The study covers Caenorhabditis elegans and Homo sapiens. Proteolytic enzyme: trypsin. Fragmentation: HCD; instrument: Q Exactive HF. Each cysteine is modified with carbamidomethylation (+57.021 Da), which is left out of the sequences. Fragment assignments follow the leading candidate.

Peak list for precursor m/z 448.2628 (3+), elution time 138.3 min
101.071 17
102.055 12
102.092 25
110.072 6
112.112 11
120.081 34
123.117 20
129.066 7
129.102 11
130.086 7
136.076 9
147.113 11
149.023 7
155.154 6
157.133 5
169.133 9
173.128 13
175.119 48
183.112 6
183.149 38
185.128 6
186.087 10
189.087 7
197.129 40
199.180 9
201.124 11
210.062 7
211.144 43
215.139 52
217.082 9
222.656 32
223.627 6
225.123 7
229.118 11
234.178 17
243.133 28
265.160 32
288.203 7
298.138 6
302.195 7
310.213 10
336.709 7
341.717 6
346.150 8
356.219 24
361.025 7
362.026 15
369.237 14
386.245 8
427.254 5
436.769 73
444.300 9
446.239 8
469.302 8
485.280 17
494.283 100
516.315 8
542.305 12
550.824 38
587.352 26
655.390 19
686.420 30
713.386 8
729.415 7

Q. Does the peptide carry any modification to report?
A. No reportable modification.

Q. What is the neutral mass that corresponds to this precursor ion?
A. Neutral mass = 3 × (m/z − 1.00728) = 1341.767 Da.

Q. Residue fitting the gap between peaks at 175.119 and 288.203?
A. The peaks are 113.084 apart, matching leucine or isoleucine (L/I) with residue mass 113.084.

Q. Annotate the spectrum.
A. 102.055: a1; 173.128: internal-TV-CO; 175.119: y1; 183.112: internal-TV-H2O; 189.087: internal-DT-CO; 201.124: internal-TV; 215.139: a2; 217.082: internal-DT; 222.656: y3 2+; 225.123: b2-H2O; 229.118: internal-ID; 243.133: b2; 288.203: y2; 336.709: y5 2+; 356.219: b3; 386.245: y6 2+; 436.769: y7 2+; 444.300: y3; 485.280: y8-H2O 2+; 494.283: y8 2+; 542.305: y4-NH3; 550.824: y9 2+; 655.390: y5-NH3

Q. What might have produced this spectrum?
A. ELIDTVLDRIR
Conf.: near certain, 99%